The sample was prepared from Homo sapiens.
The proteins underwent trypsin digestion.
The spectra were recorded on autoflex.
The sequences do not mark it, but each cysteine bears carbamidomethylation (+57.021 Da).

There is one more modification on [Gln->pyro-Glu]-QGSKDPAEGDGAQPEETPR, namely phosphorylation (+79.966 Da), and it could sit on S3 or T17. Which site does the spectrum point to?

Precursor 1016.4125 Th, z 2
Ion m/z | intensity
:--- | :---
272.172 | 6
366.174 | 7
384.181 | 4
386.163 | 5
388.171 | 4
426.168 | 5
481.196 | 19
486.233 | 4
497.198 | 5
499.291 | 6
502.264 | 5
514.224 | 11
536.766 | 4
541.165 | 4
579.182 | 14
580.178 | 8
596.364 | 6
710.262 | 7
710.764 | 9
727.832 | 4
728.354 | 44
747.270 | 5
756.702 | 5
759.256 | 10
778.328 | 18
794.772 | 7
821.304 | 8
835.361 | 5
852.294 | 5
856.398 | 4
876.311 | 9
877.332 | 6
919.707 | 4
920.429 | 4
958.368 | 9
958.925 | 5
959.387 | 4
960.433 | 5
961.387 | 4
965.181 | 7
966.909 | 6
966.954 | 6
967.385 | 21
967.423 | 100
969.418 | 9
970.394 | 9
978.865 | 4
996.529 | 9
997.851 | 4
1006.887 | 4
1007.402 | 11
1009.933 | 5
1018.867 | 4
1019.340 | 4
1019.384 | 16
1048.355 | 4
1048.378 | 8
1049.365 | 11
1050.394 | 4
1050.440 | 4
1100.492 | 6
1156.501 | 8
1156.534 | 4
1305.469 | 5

The modification is located at S3, i.e. [Gln->pyro-Glu]-QGS[Phospho]KDPAEGDGAQPEETPR. With the modification on S3 there is a fit to b5+ at 579.182, y6+ at 728.354 and b8+ at 876.311; with it on T17 there is not.

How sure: 99%
Peak annotations: 967.423 -> parent-H3PO4++, 728.354 -> y6+, 481.196 -> b5-H3PO4+, 778.328 -> b8-H3PO4+, 579.182 -> b5+, 1007.402 -> parent-H2O++, 876.311 -> b8+, 821.304 -> b16-H2O++, 366.174 -> b4-H3PO4+, 272.172 -> y2+, 747.270 -> b7+, 502.264 -> y4+, 835.361 -> b9-H3PO4+, 1156.534 -> y11+, 1048.355 -> b10+